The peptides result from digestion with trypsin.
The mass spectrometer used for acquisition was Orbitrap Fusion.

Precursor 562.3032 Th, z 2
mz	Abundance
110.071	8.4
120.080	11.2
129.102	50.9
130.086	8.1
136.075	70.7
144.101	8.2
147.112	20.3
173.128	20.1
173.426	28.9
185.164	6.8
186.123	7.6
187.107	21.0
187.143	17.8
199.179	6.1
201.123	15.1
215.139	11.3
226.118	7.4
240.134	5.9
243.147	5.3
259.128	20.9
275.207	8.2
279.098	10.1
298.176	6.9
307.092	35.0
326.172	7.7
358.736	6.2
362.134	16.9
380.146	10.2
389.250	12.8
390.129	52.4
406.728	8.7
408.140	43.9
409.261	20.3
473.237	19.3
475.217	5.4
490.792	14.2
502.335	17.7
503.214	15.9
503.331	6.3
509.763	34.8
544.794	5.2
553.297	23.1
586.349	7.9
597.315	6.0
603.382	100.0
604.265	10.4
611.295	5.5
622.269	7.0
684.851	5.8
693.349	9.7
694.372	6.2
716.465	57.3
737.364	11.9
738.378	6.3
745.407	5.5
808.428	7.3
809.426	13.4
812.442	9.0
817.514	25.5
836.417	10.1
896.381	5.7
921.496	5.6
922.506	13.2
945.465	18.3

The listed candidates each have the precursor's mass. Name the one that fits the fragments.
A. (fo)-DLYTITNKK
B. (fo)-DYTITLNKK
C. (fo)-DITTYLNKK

(fo)-DYTITLNKK, choice B.

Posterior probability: 90%
Peaks accounted for:
* 129.102 = y1-H2O
* 130.086 = y1-NH3
* 136.075 = imm(Y)
* 147.112 = y1
* 187.143 = int TI-CO
* 215.139 = int TI
* 243.147 = int NK
* 275.207 = y2
* 279.098 = a2
* 307.092 = b2
* 358.736 = y6²⁺
* 380.146 = a3
* 389.250 = y3
* 390.129 = b3-H2O
* 408.140 = b3
* 409.261 = y7²⁺
* 490.792 = y8²⁺
* 502.335 = y4
* 503.214 = b4-H2O
* 553.297 = parent-H2O²⁺
* 586.349 = y5-NH3
* 603.382 = y5
* 604.265 = b5-H2O
* 622.269 = b5
* 716.465 = y6
* 817.514 = y7